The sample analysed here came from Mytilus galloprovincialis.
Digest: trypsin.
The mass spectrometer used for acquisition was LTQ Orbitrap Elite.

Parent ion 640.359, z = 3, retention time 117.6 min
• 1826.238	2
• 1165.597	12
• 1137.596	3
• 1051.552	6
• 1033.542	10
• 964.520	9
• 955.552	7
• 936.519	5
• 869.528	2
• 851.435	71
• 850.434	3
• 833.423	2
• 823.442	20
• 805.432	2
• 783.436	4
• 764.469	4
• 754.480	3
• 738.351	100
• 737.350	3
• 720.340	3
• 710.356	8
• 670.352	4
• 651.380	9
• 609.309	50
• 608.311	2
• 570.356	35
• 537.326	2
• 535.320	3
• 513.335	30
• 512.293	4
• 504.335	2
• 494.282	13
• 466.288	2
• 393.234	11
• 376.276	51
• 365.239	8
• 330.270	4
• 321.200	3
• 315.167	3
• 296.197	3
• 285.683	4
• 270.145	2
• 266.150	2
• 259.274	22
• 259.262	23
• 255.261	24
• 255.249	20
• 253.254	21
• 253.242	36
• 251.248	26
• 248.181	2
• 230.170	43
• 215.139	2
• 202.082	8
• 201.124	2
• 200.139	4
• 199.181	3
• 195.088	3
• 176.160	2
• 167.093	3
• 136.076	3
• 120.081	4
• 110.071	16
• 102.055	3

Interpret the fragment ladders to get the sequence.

The precursor at m/z 640.359, charge 3+, has a neutral mass of 1918.055 Da.

y ladder, read from the C-terminal end, beginning with water plus a proton (19.018):
y1 376.276: +357.258 = K(+229.16)
y2 513.335: +137.059 = H
y3 570.356: +57.021 = G
y5 754.480: +184.124 = a gap, perhaps A + L/I
y7 955.552: +201.072 = a gap, perhaps N + S
From the last y ion to the whole peptide (MH+): 963.51 = a gap of unknown composition

Series: b; read from: N-terminus; start: a proton (1.007):
b1 393.234: +392.227 = Y with the terminal +229.16
b2 494.282: +101.048 = T
b3 609.309: +115.027 = perhaps D
b4 738.351: +129.042 = E
b5 851.435: +113.084 = L/I
b6 964.520: +113.085 = L/I
b7 1051.552: +87.032 = S
b8 1165.597: +114.045 = N

Together the steps give [TMT6plex]-YT[115.027 Da]ELLSN[184.124 Da]GHK[TMT6plex], with each open stretch written as its mass. L stands for leucine or isoleucine, which have the same mass.

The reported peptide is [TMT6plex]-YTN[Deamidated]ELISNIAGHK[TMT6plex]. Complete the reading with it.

115.027 = N[Deamidated] (calculated 115.027)
184.124 = IA (calculated 184.121)
Its calculated mass is 1918.057 Da, and the precursor gives 1918.055.

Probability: 0.99
Assigned peaks:
y1+	376.276
y2+	513.335
y3+	570.356
y3++	285.683
y4++	321.200
y5+	754.480
y7+	955.552
b1+	393.234
b2+	494.282
b3+	609.309
b4+	738.351
b5+	851.435
b6+	964.520
b7+	1051.552
b8+	1165.597
b4-H2O+	720.340
b5-H2O+	833.423
b7-H2O+	1033.542
a1+	365.239
a2+	466.288
a4+	710.356
a5+	823.442
a6+	936.519
a8+	1137.596
int. GH-CO	167.093
int. GH	195.088
int. IS	201.124
int. SN	202.082
int. ISN	315.167
immonium E	102.055
immonium H	110.071
immonium Y	136.076
cleaved tag	230.170